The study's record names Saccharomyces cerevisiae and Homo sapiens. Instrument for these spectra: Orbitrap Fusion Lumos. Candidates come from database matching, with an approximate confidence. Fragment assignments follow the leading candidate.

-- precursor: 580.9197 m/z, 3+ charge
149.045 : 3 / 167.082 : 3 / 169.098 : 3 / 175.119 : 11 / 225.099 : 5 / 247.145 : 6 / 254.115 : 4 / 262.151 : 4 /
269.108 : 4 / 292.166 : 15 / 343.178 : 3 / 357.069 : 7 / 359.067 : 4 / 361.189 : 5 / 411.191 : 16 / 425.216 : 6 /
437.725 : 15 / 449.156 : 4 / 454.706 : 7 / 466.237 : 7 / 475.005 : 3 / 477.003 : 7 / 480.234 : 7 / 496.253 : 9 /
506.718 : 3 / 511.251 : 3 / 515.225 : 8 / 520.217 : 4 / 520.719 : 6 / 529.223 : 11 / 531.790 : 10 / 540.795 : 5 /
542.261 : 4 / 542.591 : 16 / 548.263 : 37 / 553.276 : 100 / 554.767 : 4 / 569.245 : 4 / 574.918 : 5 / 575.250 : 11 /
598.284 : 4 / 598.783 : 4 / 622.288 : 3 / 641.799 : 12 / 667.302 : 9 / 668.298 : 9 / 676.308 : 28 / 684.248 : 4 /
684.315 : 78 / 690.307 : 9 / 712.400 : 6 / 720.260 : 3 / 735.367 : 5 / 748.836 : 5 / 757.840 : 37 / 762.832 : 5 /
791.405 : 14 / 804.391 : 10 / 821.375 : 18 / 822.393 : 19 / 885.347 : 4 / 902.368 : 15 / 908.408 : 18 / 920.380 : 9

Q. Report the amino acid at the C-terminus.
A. R = arginine.

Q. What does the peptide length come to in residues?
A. The peptide has 15 residues.

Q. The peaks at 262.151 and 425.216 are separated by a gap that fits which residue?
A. The gap equals 163.065 and corresponds to tyrosine (Y), which has a residue mass of 163.063.

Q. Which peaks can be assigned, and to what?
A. 175.119 y1 +R; 262.151 y2 +S; 425.216 y3 +Y; 496.253 y4 +A; 553.276 y5 +G; 684.315 y6 +M; 821.375 y7 +H; 411.191 y7++; 908.408 y8 +S; 454.706 y8++; 511.251 y9++ +L; 554.767 y10++ +S; 598.284 y11++ +S; 641.799 y12++ +S; 292.166 b2 +KY; 720.260 b6; 920.380 b8 +LS; 529.223 b9++ +H; 676.308 y13-H3PO4++; 757.840 y14-H3PO4++; 361.189 b3-H3PO4; 622.288 b6-H3PO4; 735.367 b7-H3PO4; 902.368 b8-H2O; 480.234 b9-H3PO4++; 520.217 b9-H2O++; 548.263 prec-H3PO4+++; 574.918 prec-H2O+++; 575.250 prec-NH3+++; 225.099 int(SH); 269.108 int(HM); 598.783 y11++ isotope

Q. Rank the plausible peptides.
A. KYS(+79.97)SSSLSHMGAYSR, probability 90% or KYSS(+79.97)SSLSHMGAYSR, probability 5%
The site of the modification is ambiguous.

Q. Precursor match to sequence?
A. The error is +2.0 ppm, given a calculated m/z of 580.9186.